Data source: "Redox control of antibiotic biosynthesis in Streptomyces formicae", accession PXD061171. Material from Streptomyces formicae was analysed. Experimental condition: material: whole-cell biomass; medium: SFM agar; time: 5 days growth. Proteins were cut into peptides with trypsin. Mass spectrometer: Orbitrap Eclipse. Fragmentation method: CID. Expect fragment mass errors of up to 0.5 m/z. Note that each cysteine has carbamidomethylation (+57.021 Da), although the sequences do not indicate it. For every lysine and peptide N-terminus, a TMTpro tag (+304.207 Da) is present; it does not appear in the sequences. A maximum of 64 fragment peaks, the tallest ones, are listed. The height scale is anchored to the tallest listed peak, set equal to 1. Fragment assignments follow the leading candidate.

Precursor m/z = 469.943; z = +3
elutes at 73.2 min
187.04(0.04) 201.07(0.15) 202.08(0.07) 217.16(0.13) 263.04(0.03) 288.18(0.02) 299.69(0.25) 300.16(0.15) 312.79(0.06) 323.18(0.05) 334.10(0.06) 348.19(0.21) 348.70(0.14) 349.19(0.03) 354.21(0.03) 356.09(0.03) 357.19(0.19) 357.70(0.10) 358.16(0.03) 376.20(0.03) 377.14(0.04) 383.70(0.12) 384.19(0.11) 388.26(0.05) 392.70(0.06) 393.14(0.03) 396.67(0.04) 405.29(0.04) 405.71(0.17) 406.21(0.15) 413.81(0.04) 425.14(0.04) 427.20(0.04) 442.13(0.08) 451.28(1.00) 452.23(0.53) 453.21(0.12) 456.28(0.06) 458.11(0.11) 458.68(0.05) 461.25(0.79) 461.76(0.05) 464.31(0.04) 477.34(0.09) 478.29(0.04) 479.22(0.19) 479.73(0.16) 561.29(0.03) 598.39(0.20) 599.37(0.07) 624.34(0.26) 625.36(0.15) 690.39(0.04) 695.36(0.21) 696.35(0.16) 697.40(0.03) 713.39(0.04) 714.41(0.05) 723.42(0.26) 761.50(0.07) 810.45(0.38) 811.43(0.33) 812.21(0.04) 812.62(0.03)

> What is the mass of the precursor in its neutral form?
A neutral mass of 1406.807 Da follows from (m/z − 1.00728) × 3.

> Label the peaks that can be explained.
299.69,y2++
348.19,b4++
357.19,y3++
383.70,y4-H2O++
392.70,y4++
405.71,b5++
406.21,b1+
451.28,y1+
477.34,b2+
478.29,b2+ 13C
479.22,b6++
598.39,y2+
599.37,y2+ 13C
624.34,b3+
695.36,b4+
713.39,y3+
810.45,b5+

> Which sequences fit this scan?
1. TAFADFK [secure]

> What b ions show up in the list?
b1, b2, b3, b4, b5 and b6.